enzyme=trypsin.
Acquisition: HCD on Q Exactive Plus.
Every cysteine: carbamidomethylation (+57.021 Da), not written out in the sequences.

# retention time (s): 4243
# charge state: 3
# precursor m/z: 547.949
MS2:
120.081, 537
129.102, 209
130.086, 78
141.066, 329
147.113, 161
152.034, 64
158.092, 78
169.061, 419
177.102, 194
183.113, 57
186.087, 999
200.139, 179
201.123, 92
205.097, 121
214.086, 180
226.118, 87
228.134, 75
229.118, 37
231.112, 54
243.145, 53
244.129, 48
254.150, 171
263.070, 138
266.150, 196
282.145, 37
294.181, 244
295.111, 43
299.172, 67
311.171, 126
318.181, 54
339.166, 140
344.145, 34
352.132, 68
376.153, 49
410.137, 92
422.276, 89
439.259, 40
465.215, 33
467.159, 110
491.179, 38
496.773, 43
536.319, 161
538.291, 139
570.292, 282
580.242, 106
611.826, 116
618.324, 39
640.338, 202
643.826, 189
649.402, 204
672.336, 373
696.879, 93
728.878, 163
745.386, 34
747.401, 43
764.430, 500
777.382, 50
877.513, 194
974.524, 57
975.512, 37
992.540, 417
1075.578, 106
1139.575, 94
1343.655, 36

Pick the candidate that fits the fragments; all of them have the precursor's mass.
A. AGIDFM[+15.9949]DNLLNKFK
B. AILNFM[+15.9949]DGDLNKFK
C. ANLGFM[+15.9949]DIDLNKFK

Answer: C, ANLGFM[+15.9949]DIDLNKFK. Matched b and y ions by option: 5 for A, 6 for B and 18 for C.

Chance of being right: 99%
Assignments:
  120.081 imm. F
  129.102 y1-H2O
  130.086 y1-NH3
  147.113 y1
  158.092 a2
  169.061 b2-NH3
  177.102 int. GF-CO
  186.087 b2
  200.139 int. NL-CO
  201.123 int. DI-CO
  205.097 int. GF
  228.134 int. NL
  229.118 int. DI
  243.145 int. NK
  263.070 int. M[+15.9949]D
  282.145 b3-NH3
  294.181 y2
  295.111 int. FM[+15.9949]
  299.172 b3
  318.181 int. LGF
  339.166 b4-NH3
  344.145 int. DID
  352.132 int. GFM[+15.9949]
  376.153 int. M[+15.9949]DI
  410.137 int. FM[+15.9949]D
  422.276 y3
  439.259 y7 2+
  465.215 int. LGFM[+15.9949]
  467.159 int. GFM[+15.9949]D
  491.179 int. M[+15.9949]DID
  496.773 y8 2+
  536.319 y4
  538.291 y9-CH4SO 2+
  570.292 y9 2+
  611.826 y10-CH4SO 2+
  640.338 y11-CH4SO 2+
  643.826 y10 2+
  649.402 y5
  672.336 y11 2+
  696.879 y12-CH4SO 2+
  728.878 y12 2+
  747.401 y6-NH3
  764.430 y6
  777.382 y13-NH3 2+
  877.513 y7
  974.524 y8-H2O
  975.512 y8-NH3
  992.540 y8
  1075.578 y9-CH4SO
  1139.575 y9
  1343.655 y11